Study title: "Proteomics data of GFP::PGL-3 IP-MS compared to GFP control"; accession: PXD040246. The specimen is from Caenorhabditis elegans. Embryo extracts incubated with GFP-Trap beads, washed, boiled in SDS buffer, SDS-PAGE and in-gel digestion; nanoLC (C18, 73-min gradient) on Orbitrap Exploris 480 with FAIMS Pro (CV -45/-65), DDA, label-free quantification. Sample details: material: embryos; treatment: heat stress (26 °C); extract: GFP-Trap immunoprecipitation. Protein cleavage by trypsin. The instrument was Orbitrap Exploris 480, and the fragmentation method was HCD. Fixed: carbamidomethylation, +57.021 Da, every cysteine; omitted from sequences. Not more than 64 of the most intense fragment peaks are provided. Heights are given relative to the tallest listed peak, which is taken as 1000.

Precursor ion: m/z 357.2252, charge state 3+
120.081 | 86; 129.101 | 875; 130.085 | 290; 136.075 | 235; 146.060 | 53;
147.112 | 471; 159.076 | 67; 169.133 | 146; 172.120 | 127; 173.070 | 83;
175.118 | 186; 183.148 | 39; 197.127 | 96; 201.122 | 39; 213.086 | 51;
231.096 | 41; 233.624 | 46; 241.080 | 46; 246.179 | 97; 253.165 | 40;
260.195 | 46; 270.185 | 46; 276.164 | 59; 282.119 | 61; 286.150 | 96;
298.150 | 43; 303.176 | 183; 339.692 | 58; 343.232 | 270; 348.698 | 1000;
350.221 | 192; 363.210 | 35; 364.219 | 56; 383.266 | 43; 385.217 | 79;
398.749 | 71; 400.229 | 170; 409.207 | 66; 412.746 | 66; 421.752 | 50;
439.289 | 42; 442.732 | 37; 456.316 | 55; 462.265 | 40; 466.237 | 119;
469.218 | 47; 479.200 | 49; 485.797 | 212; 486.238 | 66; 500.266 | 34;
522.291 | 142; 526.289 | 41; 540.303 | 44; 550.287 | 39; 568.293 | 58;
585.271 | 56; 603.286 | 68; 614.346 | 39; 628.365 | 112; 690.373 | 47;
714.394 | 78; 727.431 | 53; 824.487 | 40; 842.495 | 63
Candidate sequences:
1. VKKEELPVK [secure]
Mods: none
Chemical formula: C49H88N12O14
Calculated monoisotopic mass: 1068.6543 Da
Precursor mass error: -0.5 ppm
Share of listed intensity explained: 56%
Backbone bonds with an ion: 7 of 8
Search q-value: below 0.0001
Neutral mass: 1068.654 Da
Residues whose order the peaks leave open: none
Assignments: 348.698: y6-H2O++; 129.101: y1-H2O; 147.112: y1; 130.085: y1-NH3; 343.232: y3; 485.797: y8++; 169.133: internal-PV-CO; 172.120: y3++; 246.179: y2; 197.127: internal-PV; 714.394: y6; 412.746: b7++; 842.495: y7; 364.219: b6++; 456.316: y4; 727.431: b6; 421.752: y7++; 439.289: y4-NH3; 824.487: b7; 614.346: b5; 500.266: internal-KEEL